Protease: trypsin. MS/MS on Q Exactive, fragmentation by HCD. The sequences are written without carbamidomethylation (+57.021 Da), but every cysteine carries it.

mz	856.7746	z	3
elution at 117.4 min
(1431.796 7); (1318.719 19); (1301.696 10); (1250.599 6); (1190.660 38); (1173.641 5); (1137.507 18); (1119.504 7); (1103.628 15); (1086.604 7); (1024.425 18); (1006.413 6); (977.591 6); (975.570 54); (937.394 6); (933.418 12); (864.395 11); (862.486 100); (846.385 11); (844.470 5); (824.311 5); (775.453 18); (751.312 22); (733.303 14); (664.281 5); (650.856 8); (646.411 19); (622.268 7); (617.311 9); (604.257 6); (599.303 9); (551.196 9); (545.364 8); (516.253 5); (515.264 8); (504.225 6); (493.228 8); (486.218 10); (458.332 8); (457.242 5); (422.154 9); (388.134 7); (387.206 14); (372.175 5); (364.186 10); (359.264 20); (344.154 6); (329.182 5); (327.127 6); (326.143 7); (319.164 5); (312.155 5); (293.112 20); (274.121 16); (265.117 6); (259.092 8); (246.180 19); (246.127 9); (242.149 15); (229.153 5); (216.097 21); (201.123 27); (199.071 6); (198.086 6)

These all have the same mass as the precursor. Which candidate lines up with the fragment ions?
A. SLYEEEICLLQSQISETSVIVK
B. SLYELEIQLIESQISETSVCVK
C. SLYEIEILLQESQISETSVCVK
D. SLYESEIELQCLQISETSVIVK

A - SLYEEEICLLQSQISETSVIVK. Ion matches (b and y): 21 for A, 4 for B, 4 for C and 12 for D.

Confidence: 99%
What each peak is:
862.486 → y8
975.570 → y9
1190.660 → y11
201.123 → b2
751.312 → b6
216.097 → int QS
359.264 → y3
293.112 → int YE
1318.719 → y12
646.411 → y6
246.180 → y2
1137.507 → b9
1024.425 → b8
775.453 → y7
274.121 → int IC
242.149 → int LQ
1103.628 → y10
387.206 → int ICL
733.303 → b6-H2O
846.385 → b7-H2O
864.395 → b7
364.186 → b3
1301.696 → y12-NH3
246.127 → int IC-CO
551.196 → int YEEE
422.154 → int YEE
545.364 → y5
493.228 → b4
650.856 → y12-H2O^2+
458.332 → y4
259.092 → int EE
515.264 → int CLLQ
622.268 → b5
326.143 → int QSQ-H2O
1086.604 → y10-NH3
388.134 → int EEE
1119.504 → b9-H2O
1431.796 → y13
604.257 → b5-H2O
344.154 → int QSQ
1006.413 → b8-H2O
265.117 → int YE-CO
1250.599 → b10
198.086 → int QS-H2O
844.470 → y8-H2O
229.153 → y2-NH3
1173.641 → y11-NH3
372.175 → int EEI
329.182 → int LQS
457.242 → int LQSQ